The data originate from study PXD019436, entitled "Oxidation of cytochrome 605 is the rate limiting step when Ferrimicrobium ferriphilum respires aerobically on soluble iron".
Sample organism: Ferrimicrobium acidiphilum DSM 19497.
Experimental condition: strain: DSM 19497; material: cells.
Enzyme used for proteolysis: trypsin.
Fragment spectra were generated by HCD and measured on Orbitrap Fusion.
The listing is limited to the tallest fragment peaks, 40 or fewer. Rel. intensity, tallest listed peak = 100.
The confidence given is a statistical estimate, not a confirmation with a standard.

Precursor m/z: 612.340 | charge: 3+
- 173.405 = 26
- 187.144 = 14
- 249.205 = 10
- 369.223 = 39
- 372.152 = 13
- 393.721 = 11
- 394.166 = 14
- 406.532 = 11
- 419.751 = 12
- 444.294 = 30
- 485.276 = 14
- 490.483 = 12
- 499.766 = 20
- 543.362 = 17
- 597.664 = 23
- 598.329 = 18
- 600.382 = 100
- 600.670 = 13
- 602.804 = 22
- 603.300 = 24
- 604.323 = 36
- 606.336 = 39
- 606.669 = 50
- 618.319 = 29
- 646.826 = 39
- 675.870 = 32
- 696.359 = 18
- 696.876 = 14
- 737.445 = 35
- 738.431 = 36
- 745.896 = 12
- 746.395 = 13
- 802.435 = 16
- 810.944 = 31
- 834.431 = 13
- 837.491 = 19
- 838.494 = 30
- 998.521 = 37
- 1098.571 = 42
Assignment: TINRPGVVC[Carbamidomethyl]THGVVLGR
Chance of being right: 0.99
PTMs: carbamidomethylation on C9
Elemental formula: C78H135N27O22S
Calculated mass: 1833.9996 Da
Explained intensity: 73%
Backbone bonds with an ion: 11 of 16
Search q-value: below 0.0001
Source protein: Uncharacterized protein (FEAC_03980, A0A0D8FWI7)
Location: 67-83
Organism: Ferrimicrobium acidiphilum
Observed mass: 1833.998 Da
Interpreted peaks: 187.14 a2, 369.22 y7(2+), 419.75 y8(2+), 444.29 y4, 485.28 b4, 499.77 y9(2+), 543.36 y5, 600.38 y6, 606.34 p-H2O(3+), 606.67 p-NH3(3+), 618.32 b11(2+), 646.83 b12(2+), 675.87 y13(2+), 696.36 b13(2+), 737.45 y7, 738.43 b7, 745.90 b14(2+), 746.40 b14(2+) M+1, 802.44 b15(2+), 810.94 y15(2+), 837.49 b8, 838.49 y8, 998.52 y9, 1098.57 b10